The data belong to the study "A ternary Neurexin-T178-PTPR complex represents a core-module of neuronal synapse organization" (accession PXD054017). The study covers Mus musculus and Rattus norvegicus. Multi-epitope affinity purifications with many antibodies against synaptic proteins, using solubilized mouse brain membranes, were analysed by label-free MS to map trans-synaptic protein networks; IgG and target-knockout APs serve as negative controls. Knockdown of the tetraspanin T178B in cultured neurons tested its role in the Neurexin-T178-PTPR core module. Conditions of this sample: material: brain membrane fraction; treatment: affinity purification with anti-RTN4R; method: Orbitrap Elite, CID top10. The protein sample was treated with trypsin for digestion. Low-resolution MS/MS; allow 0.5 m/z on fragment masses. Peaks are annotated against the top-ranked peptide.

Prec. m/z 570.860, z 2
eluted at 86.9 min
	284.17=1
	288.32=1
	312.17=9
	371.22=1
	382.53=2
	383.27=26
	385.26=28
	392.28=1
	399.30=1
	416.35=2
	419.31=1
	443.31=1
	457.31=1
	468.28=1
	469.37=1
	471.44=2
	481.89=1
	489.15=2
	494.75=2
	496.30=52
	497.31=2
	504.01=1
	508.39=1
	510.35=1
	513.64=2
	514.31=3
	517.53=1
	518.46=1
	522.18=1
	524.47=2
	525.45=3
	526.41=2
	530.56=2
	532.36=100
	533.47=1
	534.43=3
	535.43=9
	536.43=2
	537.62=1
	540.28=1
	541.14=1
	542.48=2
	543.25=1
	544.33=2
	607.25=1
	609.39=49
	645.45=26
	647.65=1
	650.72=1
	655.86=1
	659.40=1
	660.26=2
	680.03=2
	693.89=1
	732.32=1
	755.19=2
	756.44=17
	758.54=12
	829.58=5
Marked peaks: 385.26 [y3]; 532.36 [y4]; 645.45 [y5]; 758.54 [y6]; 829.58 [y7]; 312.17 [b3]; 383.27 [b4]; 496.30 [b5]; 609.39 [b6]; 756.44 [b7]; 514.31 [y4-H2O]; 497.31 [b5+i]; 533.47 [y4+i]
Interpretation: (+27.99)-GLLALLFPLR (90%)
Mods: formylation on the N-terminus
Cleavages seen: 5 of 9
Precursor neutral mass: 1139.705 Da
Residues whose order the peaks leave open: G1-L3, P8-R10